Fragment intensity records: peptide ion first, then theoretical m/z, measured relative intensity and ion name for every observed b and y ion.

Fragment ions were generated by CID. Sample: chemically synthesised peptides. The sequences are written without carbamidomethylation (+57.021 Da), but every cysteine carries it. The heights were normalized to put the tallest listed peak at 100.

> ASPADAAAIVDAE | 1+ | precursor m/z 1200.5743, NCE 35
(768.39,100) b9
(655.30,59) b8
(867.46,55) b10
(982.48,38) b11
(1042.51,29) y11
(1053.52,26) b12
(584.27,21) b7
(874.42,16) y9
(442.19,8) b5
(617.31,8) y6
(759.39,7) y8
(513.23,4) b6
(688.35,4) y7
(945.45,3) y10
(1129.54,3) y12

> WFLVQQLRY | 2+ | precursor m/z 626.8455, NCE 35
(919.54,100) y7
(707.38,82) y5
(536.31,79) b8++
(806.45,65) y6
(334.15,52) b2
(447.24,40) b3
(579.32,29) y4
(338.18,24) y2
(546.31,21) b4
(451.27,20) y3
(915.51,9) b7
(674.37,8) b5
(1066.60,7) y8
(802.42,6) b6
(290.17,4) y4++
(460.27,3) y7++
(1071.61,2) b8
(403.73,1) y6++
(533.81,1) y8++

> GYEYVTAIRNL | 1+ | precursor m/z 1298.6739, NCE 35
(949.55,100) y8
(1053.54,45) b9
(1167.58,31) b10
(784.35,10) b7
(897.44,8) b8
(1078.59,5) y9
(513.20,2) b4
(687.41,2) y6
(786.48,2) y7
(1241.65,2) y10

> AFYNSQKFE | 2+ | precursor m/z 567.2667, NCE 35
(986.47,100) b8
(839.40,93) b7
(915.42,93) y7
(295.13,71) y2
(458.21,71) y7++
(752.36,60) y6
(493.74,57) b8++
(423.22,52) y3
(638.31,46) y5
(219.11,35) b2
(551.28,35) y4
(420.21,28) b7++
(711.31,28) b6
(496.22,27) b4
(382.18,25) b3
(531.75,25) y8++
(583.25,13) b5
(376.68,11) y6++
(276.14,1) y4++

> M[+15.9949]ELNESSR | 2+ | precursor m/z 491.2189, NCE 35
(592.27,100) y5
(705.35,99) y6
(390.17,72) b3
(349.18,49) y3
(277.09,41) b2
(478.23,34) y4
(262.15,15) y2
(633.25,10) b5
(504.21,9) b4
(834.40,7) y7
(175.12,3) y1
(417.70,3) y7++
(353.18,1) y6++
(720.29,1) b6

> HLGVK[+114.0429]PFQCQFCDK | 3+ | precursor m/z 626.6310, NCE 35
(615.26,100) y9++
(857.33,99) y6
(814.37,96) y12++
(251.15,86) b2
(870.91,77) y13++
(736.33,72) y10++
(649.38,71) b5
(1229.51,66) y9
(511.28,63) b8++
(569.24,56) y4
(447.25,43) b7++
(866.39,42) b13++
(407.24,36) b4
(697.30,28) y5
(985.39,28) y7
(422.17,26) y3
(591.30,26) b9++
(728.86,24) b11++
(808.88,24) b12++
(655.33,19) b10++
(785.86,18) y11++
(429.17,16) y6++
(373.72,14) b6++
(493.20,14) y7++
(325.19,13) b5++
(262.14,10) y2
(893.50,10) b7
(566.73,9) y8++
(308.17,7) b3
(1021.56,7) b8
(1132.46,7) y8
(746.43,6) b6
(285.12,2) y4++
(349.15,2) y5++
(204.12,1) b4++

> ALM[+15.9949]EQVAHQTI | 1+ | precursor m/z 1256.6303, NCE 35
(1024.49,100) b9
(896.43,55) b8
(1125.54,42) b10
(498.27,20) y4
(569.30,18) y5
(759.37,10) b7
(668.37,9) y6
(688.33,8) b6
(925.47,6) y8
(1072.51,6) y9
(796.43,3) y7
(589.27,2) b5

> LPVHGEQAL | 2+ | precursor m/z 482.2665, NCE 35
(416.72,100) b8++
(832.43,51) b8
(761.39,38) b7
(203.14,18) y2
(425.72,17) y8++
(633.34,11) b6
(381.20,10) b7++
(447.27,10) b4
(460.24,8) y4
(654.32,7) y6
(850.44,7) y8
(310.21,4) b3
(331.20,4) y3
(753.39,4) y7
(211.14,3) b2
(517.26,3) y5
(504.29,2) b5

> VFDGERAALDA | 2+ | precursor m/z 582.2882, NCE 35
(537.76,100) b10++
(917.43,69) y9
(959.49,66) b9
(846.41,44) b8
(480.25,21) b9++
(247.14,20) b2
(205.08,18) y2
(532.75,16) y10++
(423.71,14) b8++
(459.22,13) y9++
(802.41,13) y8
(318.17,11) y3
(548.24,11) b5
(775.37,10) b7
(460.24,9) y5
(362.17,8) b3
(704.34,8) b6
(373.20,7) y7++
(616.34,7) y6
(745.38,7) y7
(389.20,6) y4
(419.19,5) b4
(352.67,4) b6++
(388.19,3) b7++
(1064.50,3) y10
(1074.52,1) b10

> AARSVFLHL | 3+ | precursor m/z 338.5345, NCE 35
(529.31,100) y4
(265.16,64) y4++
(243.15,44) b5++
(471.78,44) y8++
(382.24,40) y3
(485.28,30) b5
(436.26,28) y7++
(316.68,18) b6++
(441.75,14) b8++
(269.16,6) y2
(299.18,6) b3
(314.69,6) y5++
(386.21,6) b4
(132.10,4) y1
(143.08,4) b2
(193.61,2) b4++